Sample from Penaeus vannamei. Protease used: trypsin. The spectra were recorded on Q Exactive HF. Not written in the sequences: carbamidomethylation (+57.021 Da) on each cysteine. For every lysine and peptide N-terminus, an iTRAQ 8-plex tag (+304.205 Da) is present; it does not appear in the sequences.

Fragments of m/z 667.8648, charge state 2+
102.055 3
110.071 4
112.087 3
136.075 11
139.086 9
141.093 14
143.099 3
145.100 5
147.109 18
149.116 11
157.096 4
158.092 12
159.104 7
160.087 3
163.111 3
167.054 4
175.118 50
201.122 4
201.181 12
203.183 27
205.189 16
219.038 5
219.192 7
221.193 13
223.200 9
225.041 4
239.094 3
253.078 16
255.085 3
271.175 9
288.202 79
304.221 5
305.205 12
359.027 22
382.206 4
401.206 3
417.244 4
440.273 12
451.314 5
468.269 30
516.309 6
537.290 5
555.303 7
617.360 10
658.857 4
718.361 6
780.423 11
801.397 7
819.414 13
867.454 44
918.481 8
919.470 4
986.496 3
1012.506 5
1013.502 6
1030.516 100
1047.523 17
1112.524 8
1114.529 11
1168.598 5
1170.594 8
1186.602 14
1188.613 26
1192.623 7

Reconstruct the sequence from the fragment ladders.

The precursor sits at m/z 667.8648 with charge 2+, so the neutral mass is 1333.715 Da.

The y-ion series, read from the C-terminus, with a start of 19.018 (water plus a proton):
y1 175.118: +156.100 = R
y2 288.202: +113.084 = L/I
y3 417.244: +129.042 = E
y4 516.309: +99.065 = V
y5 617.360: +101.051 = T
y6 780.423: +163.063 = Y
y7 867.454: +87.031 = S
Last y -> MH+ (whole peptide): 467.27 = Y with the terminal +304.21

b ladder from the N-terminus, baseline proton = 1.007:
b1 468.269: +467.262 = Y with the terminal +304.21
b2 555.303: +87.034 = S
b3 718.361: +163.058 = Y
b4 819.414: +101.053 = T
b5 918.481: +99.067 = V
b6 1047.523: +129.042 = E
From the last b ion up to MH+ less water: 269.19 = perhaps L/I + R (order unknown)

This spectrum was matched to YSYTVELR, which has a computed mass of 1333.718 Da. The masses do not tell L from I, so that choice is not read from the ladders.

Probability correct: 0.99
Marked peaks:
288.20	y2
175.12	y1
867.45	y7
468.27	b1
1047.52	b6
819.41	b4
158.09	y1-NH3
440.27	a1
780.42	y6
136.08	imm. Y
617.36	y5
271.18	y2-NH3
918.48	b5
555.30	b2
801.40	b4-H2O
516.31	y4
718.36	b3
537.29	b2-H2O
417.24	y3
382.21	y6-NH3++
658.86	p-H2O++
201.12	int(TV)
102.06	imm. E
112.09	imm. R-NH3